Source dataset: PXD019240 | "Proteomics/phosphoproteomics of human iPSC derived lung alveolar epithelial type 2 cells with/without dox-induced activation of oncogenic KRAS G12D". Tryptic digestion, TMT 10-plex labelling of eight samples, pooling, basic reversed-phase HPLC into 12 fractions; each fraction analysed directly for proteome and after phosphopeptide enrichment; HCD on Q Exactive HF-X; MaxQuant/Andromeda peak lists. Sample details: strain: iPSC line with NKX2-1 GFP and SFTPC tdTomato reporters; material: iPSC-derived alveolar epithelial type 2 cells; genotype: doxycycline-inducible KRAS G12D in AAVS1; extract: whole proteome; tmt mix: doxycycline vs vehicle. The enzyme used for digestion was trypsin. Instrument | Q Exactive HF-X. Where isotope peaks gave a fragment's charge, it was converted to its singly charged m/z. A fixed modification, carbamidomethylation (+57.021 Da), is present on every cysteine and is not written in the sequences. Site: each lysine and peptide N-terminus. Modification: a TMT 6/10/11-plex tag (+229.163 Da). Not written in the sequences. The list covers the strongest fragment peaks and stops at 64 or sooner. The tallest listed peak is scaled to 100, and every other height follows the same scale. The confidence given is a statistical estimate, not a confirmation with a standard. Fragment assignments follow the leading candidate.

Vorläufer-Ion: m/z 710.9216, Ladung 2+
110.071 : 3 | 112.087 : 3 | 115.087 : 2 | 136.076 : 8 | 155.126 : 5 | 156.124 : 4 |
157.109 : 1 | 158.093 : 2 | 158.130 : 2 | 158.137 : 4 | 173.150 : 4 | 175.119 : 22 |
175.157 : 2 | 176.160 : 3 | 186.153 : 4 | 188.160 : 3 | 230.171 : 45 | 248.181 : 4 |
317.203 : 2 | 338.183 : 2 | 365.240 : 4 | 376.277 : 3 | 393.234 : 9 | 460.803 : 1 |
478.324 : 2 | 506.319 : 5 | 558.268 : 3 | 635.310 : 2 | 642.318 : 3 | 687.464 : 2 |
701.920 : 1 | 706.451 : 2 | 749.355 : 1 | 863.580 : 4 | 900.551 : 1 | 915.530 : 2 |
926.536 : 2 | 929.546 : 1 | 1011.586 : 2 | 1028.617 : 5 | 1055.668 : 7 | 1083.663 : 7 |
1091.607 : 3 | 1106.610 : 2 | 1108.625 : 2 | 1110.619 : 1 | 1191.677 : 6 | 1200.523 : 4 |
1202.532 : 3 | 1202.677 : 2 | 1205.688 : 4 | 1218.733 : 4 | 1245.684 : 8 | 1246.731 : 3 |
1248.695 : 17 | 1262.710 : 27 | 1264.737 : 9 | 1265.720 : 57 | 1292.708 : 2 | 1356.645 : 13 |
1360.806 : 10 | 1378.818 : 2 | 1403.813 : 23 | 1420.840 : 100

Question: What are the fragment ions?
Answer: 175.119 (y1), 338.183 (y2), 558.268 (y4), 915.530 (y5), 1028.617 (y6), 393.234 (b1), 506.319 (b2), 863.580 (b3), 460.803 (b4++), 1083.663 (b5), 1246.731 (b6), 157.109 (y1-H2O), 158.093 (y1-NH3), 1011.586 (y6-NH3), 365.240 (a1), 478.324 (a2), 1055.668 (a5), 1218.733 (a6), 701.920 (p-H2O++), 1420.840 (p), 112.087 (imm(R-NH3)), 136.076 (imm(Y)), 230.171 (intact tag)

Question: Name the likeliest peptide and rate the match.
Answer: YIKGYYR
Est. probability: 0.99

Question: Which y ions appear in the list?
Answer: y1, y2, y4, y5 and y6.

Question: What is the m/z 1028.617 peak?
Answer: The ion at m/z 1028.617 is y6, corresponding to the last 6 residues (IKGYYR), charge 1+.